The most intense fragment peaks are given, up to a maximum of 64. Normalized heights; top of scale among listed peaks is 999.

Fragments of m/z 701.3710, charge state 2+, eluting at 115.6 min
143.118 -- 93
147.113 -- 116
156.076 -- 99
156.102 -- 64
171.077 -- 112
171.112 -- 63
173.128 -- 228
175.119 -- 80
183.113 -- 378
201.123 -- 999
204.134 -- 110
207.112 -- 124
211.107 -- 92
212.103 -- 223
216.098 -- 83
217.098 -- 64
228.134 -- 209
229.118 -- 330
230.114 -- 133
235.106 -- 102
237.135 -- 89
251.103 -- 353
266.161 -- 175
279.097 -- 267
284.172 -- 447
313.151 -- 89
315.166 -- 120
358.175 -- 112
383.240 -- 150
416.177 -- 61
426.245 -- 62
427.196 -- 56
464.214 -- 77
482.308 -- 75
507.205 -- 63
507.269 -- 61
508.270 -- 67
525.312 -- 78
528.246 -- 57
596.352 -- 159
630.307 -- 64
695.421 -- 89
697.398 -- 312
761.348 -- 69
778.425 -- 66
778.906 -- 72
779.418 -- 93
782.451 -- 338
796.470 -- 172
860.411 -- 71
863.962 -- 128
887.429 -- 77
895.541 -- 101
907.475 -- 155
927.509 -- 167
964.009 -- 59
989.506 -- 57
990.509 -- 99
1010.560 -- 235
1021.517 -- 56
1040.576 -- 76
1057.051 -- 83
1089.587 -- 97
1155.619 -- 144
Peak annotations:
175.119 → y(1)
426.245 → y(4)
525.312 → y(5)
596.352 → y(6)
695.421 → y(7)
782.451 → y(8)
895.541 → y(9)
1010.560 → y(10)
279.097 → b(2)
507.205 → b(4)
251.103 → a(2)
Proposed peptide: DYIDISVAVAT[-18.0106]PR (prob. 0.75)

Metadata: Material from Rattus norvegicus was analysed. Sample conditions: strain: Sprague-Dawley; material: liver; treatment: none (standard diet alone); dose: 0 mg/kg body weight; medium: standard diet; time: 12 weeks. The digesting enzyme was trypsin. Mass spectrometer: Q Exactive. Fragmentation method: HCD.